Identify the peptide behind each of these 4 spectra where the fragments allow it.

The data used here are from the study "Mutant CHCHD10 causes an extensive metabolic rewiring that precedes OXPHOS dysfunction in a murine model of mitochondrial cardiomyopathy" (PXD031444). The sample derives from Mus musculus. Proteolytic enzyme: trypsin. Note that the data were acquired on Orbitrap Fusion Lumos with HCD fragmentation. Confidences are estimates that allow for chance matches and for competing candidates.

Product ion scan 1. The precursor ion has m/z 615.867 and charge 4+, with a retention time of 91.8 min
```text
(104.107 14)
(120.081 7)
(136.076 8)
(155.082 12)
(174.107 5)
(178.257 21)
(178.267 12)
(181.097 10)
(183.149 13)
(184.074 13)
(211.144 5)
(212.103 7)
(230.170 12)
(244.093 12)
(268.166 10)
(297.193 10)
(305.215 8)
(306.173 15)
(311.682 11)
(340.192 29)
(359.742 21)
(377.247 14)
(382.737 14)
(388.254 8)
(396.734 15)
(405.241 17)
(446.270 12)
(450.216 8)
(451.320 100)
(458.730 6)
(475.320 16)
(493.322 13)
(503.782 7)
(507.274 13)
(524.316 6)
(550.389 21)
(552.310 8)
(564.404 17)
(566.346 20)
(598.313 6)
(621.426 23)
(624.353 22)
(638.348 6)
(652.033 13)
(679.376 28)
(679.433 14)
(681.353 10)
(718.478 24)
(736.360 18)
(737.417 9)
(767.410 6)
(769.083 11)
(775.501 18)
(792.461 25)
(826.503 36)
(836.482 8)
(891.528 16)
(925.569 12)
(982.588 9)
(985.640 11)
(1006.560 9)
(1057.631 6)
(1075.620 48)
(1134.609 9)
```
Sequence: [+304.2071]-K[+42.0106]M[+15.9949]GLVDQLVEPLGPGIK[+304.2071]
Reliability: 0.90
PTMs: a TMTpro tag on the N-terminus, acetylation on K1, oxidation on M2 and a TMTpro tag on K17; Matched intensity: 52%; Species: Mus musculus
Fragment assignments:
```text
(104.107 14) (n/a)
(120.081 7) (n/a)
(136.076 8) (n/a)
(155.082 12) (GP internal)
(174.107 5) (n/a)
(178.257 21) (n/a)
(178.267 12) (n/a)
(181.097 10) (n/a)
(183.149 13) (PL-CO internal)
(184.074 13) (n/a)
(211.144 5) (PL internal)
(212.103 7) (GPG internal)
(230.170 12) (n/a)
(244.093 12) (DQ internal)
(268.166 10) (PLG internal)
(297.193 10) (n/a)
(305.215 8) (tag ion)
(306.173 15) (n/a)
(311.682 11) (b2^2+)
(340.192 29) (b3^2+)
(359.742 21) (y4^2+)
(377.247 14) (n/a)
(382.737 14) (n/a)
(388.254 8) (y5^2+)
(396.734 15) (b4^2+)
(405.241 17) (n/a)
(446.270 12) (b5^2+)
(450.216 8) (n/a)
(451.320 100) (y1)
(458.730 6) (n/a)
(475.320 16) (b1)
(493.322 13) (y7^2+)
(503.782 7) (b6^2+)
(507.274 13) (n/a)
(524.316 6) (n/a)
(550.389 21) (n/a)
(552.310 8) (n/a)
(564.404 17) (y2)
(566.346 20) (n/a)
(598.313 6) (n/a)
(621.426 23) (y3)
(624.353 22) (b8^2+)
(638.348 6) (n/a)
(652.033 13) (n/a)
(679.376 28) (b3)
(679.433 14) (n/a)
(681.353 10) (n/a)
(718.478 24) (y4)
(736.360 18) (n/a)
(737.417 9) (n/a)
(767.410 6) (n/a)
(769.083 11) (n/a)
(775.501 18) (y5)
(792.461 25) (b4)
(826.503 36) (n/a)
(836.482 8) (n/a)
(891.528 16) (b5)
(925.569 12) (n/a)
(982.588 9) (n/a)
(985.640 11) (y7)
(1006.560 9) (b6)
(1057.631 6) (n/a)
(1075.620 48) (n/a)
(1134.609 9) (b7)
```

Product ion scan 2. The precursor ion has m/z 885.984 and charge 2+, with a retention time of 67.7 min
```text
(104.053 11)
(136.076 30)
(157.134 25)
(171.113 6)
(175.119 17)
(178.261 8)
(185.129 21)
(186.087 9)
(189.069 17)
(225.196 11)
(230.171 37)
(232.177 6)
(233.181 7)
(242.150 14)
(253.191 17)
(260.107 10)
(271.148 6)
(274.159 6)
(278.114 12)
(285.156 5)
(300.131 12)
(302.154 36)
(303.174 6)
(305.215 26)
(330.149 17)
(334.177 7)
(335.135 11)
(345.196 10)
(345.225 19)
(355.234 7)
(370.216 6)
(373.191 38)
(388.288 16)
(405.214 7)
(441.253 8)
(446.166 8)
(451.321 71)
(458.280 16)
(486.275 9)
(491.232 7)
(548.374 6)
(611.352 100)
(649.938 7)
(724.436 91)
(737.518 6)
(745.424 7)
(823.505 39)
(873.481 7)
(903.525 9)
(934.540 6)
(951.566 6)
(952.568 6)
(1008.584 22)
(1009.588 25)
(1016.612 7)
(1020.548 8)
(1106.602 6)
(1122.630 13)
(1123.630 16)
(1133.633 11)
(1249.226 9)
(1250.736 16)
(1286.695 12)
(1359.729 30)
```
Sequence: ALMGLYNGQVLC[+57.0215]K[+304.2071]
Reliability: 0.98
PTMs: carbamidomethylation on C12 and a TMTpro tag on K13; Matched intensity: 65%; Species: Mus musculus
Fragment assignments:
```text
(104.053 11) (imm M)
(136.076 30) (imm Y)
(157.134 25) (a2)
(171.113 6) (GL internal)
(175.119 17) (n/a)
(178.261 8) (n/a)
(185.129 21) (b2)
(186.087 9) (GQ internal)
(189.069 17) (MG internal)
(225.196 11) (n/a)
(230.171 37) (n/a)
(232.177 6) (n/a)
(233.181 7) (n/a)
(242.150 14) (n/a)
(253.191 17) (n/a)
(260.107 10) (n/a)
(271.148 6) (n/a)
(274.159 6) (n/a)
(278.114 12) (YN internal)
(285.156 5) (GQV internal)
(300.131 12) (NGQ internal)
(302.154 36) (LMG internal)
(303.174 6) (n/a)
(305.215 26) (tag ion)
(330.149 17) (n/a)
(334.177 7) (GLY internal)
(335.135 11) (YNG internal)
(345.196 10) (a4)
(345.225 19) (n/a)
(355.234 7) (n/a)
(370.216 6) (n/a)
(373.191 38) (b4)
(388.288 16) (n/a)
(405.214 7) (n/a)
(441.253 8) (n/a)
(446.166 8) (n/a)
(451.321 71) (y1)
(458.280 16) (a5)
(486.275 9) (b5)
(491.232 7) (n/a)
(548.374 6) (n/a)
(611.352 100) (y2)
(649.938 7) (n/a)
(724.436 91) (y3)
(737.518 6) (n/a)
(745.424 7) (n/a)
(823.505 39) (y4)
(873.481 7) (n/a)
(903.525 9) (n/a)
(934.540 6) (y5-NH3)
(951.566 6) (y5)
(952.568 6) (y5 M+1)
(1008.584 22) (y6)
(1009.588 25) (y6 M+1)
(1016.612 7) (n/a)
(1020.548 8) (n/a)
(1106.602 6) (n/a)
(1122.630 13) (y7)
(1123.630 16) (y7 M+1)
(1133.633 11) (n/a)
(1249.226 9) (n/a)
(1250.736 16) (n/a)
(1286.695 12) (n/a)
(1359.729 30) (n/a)
```

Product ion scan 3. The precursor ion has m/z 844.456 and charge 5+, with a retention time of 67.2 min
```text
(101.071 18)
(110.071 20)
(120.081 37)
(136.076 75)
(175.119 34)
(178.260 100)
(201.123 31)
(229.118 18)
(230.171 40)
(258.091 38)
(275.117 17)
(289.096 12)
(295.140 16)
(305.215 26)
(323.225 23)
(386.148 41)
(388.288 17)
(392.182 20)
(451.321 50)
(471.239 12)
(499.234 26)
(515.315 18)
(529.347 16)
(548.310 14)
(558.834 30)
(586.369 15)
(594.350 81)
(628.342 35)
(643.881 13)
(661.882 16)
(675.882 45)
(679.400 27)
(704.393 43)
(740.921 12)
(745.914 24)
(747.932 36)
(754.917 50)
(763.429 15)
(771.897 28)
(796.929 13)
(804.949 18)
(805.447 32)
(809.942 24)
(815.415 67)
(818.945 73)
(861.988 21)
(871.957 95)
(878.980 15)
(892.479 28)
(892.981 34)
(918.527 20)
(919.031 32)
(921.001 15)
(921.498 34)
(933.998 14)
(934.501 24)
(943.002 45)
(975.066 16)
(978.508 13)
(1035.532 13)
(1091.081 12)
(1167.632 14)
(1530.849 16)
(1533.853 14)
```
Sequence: [+304.2071]-K[+304.2071]YESAYGTQFTPC[+57.0215]QLLLDHAN[+0.9840]NSSK[+304.2071]K[+304.2071]
Reliability: 0.70
Other contenders: [+304.2071]-K[+304.2071]YESAYGTQFTPC[+57.0215]QLLLDHANN[+0.9840]SSK[+304.2071]K[+304.2071] (confidence 0.25)
Same sequence; the site is what is uncertain.
Species: Mus musculus
Fragment assignments (top candidate):
```text
(101.071 18) (imm Q)
(110.071 20) (imm H)
(120.081 37) (imm F)
(136.076 75) (imm Y)
(175.119 34) (n/a)
(178.260 100) (n/a)
(201.123 31) (LD-CO internal)
(229.118 18) (LD internal)
(230.171 40) (n/a)
(258.091 38) (PC[+57.0215] internal)
(275.117 17) (n/a)
(289.096 12) (C[+57.0215]Q internal)
(295.140 16) (n/a)
(305.215 26) (tag ion)
(323.225 23) (n/a)
(386.148 41) (PC[+57.0215]Q internal)
(388.288 17) (n/a)
(392.182 20) (n/a)
(451.321 50) (y1)
(471.239 12) (n/a)
(499.234 26) (PC[+57.0215]QL internal)
(515.315 18) (b3^2+)
(529.347 16) (y4^2+)
(548.310 14) (n/a)
(558.834 30) (b4^2+)
(586.369 15) (y5^2+)
(594.350 81) (b5^2+)
(628.342 35) (n/a)
(643.881 13) (y6^2+)
(661.882 16) (n/a)
(675.882 45) (b6^2+)
(679.400 27) (y7^2+)
(704.393 43) (b7^2+)
(740.921 12) (n/a)
(745.914 24) (b8-H2O^2+)
(747.932 36) (y8^2+)
(754.917 50) (b8^2+)
(763.429 15) (n/a)
(771.897 28) (n/a)
(796.929 13) (y9-NH3^2+)
(804.949 18) (n/a)
(805.447 32) (y9^2+)
(809.942 24) (b9-H2O^2+)
(815.415 67) (n/a)
(818.945 73) (b9^2+)
(861.988 21) (y10^2+)
(871.957 95) (n/a)
(878.980 15) (n/a)
(892.479 28) (b10^2+)
(892.981 34) (b10^2+ M+1)
(918.527 20) (y11^2+)
(919.031 32) (y11^2+ M+1)
(921.001 15) (n/a)
(921.498 34) (n/a)
(933.998 14) (b11-H2O^2+)
(934.501 24) (b11-H2O^2+ M+1)
(943.002 45) (b11^2+)
(975.066 16) (y12^2+)
(978.508 13) (n/a)
(1035.532 13) (n/a)
(1091.081 12) (n/a)
(1167.632 14) (y15^2+)
(1530.849 16) (n/a)
(1533.853 14) (n/a)
```

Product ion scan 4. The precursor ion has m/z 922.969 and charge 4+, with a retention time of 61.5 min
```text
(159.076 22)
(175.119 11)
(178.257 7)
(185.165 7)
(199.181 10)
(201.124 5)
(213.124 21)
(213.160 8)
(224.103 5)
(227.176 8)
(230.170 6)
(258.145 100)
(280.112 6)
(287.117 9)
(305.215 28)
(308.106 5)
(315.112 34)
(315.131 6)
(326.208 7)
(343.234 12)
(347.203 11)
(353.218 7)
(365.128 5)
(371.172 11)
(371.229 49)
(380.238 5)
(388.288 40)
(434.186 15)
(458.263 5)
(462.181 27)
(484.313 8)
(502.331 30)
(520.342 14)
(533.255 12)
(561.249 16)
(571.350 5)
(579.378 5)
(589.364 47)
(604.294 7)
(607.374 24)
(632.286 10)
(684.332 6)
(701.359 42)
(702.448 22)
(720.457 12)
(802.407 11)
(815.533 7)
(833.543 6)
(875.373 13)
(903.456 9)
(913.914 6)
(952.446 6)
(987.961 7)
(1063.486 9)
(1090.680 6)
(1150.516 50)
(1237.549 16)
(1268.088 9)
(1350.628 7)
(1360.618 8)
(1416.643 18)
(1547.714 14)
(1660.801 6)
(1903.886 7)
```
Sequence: SAVLISSK[+304.2071]P[+15.9949]GC[+57.0215]FVAGADINMLSSC[+57.0215]TTPQEATR
Reliability: 0.60
Other contenders: SAVLISSK[+304.2071]PGC[+57.0215]FVAGADINM[+15.9949]LSSC[+57.0215]TTPQEATR (confidence 0.35)
Same sequence; the site is what is uncertain.
Species: Mus musculus
Fragment assignments (top candidate):
```text
(159.076 22) (b2)
(175.119 11) (y1)
(178.257 7) (n/a)
(185.165 7) (n/a)
(199.181 10) (n/a)
(201.124 5) (n/a)
(213.124 21) (n/a)
(213.160 8) (n/a)
(224.103 5) (n/a)
(227.176 8) (n/a)
(230.170 6) (n/a)
(258.145 100) (b3)
(280.112 6) (n/a)
(287.117 9) (n/a)
(305.215 28) (tag ion)
(308.106 5) (n/a)
(315.112 34) (n/a)
(315.131 6) (AGAD internal)
(326.208 7) (n/a)
(343.234 12) (a4)
(347.203 11) (y3)
(353.218 7) (b4-H2O)
(365.128 5) (GC[+57.0215]F internal)
(371.172 11) (n/a)
(371.229 49) (b4)
(380.238 5) (n/a)
(388.288 40) (n/a)
(434.186 15) (n/a)
(458.263 5) (n/a)
(462.181 27) (n/a)
(484.313 8) (b5)
(502.331 30) (n/a)
(520.342 14) (n/a)
(533.255 12) (n/a)
(561.249 16) (n/a)
(571.350 5) (b6)
(579.378 5) (n/a)
(589.364 47) (SSK[+304.2071]-H2O internal)
(604.294 7) (n/a)
(607.374 24) (SSK[+304.2071] internal)
(632.286 10) (n/a)
(684.332 6) (y6-NH3)
(701.359 42) (y6)
(702.448 22) (n/a)
(720.457 12) (ISSK[+304.2071] internal)
(802.407 11) (y7)
(815.533 7) (n/a)
(833.543 6) (n/a)
(875.373 13) (n/a)
(903.456 9) (y8)
(913.914 6) (n/a)
(952.446 6) (n/a)
(987.961 7) (n/a)
(1063.486 9) (y9)
(1090.680 6) (b8)
(1150.516 50) (y10)
(1237.549 16) (y11)
(1268.088 9) (n/a)
(1350.628 7) (y12)
(1360.618 8) (n/a)
(1416.643 18) (n/a)
(1547.714 14) (n/a)
(1660.801 6) (n/a)
(1903.886 7) (n/a)
```